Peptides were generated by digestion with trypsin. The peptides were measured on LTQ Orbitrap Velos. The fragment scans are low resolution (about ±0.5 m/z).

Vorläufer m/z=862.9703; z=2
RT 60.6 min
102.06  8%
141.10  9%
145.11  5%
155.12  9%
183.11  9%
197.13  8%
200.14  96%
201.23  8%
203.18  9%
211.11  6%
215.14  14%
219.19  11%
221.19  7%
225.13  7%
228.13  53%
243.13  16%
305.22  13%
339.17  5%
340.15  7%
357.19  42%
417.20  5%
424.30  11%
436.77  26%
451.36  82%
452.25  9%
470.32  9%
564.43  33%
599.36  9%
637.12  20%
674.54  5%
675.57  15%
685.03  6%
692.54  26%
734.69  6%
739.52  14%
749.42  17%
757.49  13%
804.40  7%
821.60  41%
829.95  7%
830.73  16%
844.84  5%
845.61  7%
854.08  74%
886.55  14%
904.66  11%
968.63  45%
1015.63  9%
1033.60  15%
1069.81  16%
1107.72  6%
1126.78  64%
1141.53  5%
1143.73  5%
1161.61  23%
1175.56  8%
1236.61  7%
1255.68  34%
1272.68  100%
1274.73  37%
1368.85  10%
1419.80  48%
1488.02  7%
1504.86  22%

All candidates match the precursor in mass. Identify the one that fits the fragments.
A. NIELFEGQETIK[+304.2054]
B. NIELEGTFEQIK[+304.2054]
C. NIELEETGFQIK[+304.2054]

B. Totals of matched b and y ions: 11 for A, 20 for B and 16 for C.

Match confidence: 99%
Fragment ions:
y1 451.36
y2 564.43
y3 692.54
y4 821.60
y5 968.63
y6 1069.81
y7 1126.78
y8 1255.68
y9 1368.85
y9++ 685.03
y10++ 749.42
b2 228.13
b3 357.19
b4 470.32
b5 599.36
b7 757.49
b9 1033.60
b10 1161.61
b11 1274.73
y3-H2O 674.54
y3-NH3 675.57
y4-NH3 804.40
b2-NH3 211.11
b3-H2O 339.17
b3-NH3 340.15
b7-H2O 739.52
b8-H2O 886.55
b9-H2O 1015.63
b10-H2O 1143.73
a2 200.14
p-H2O++ 854.08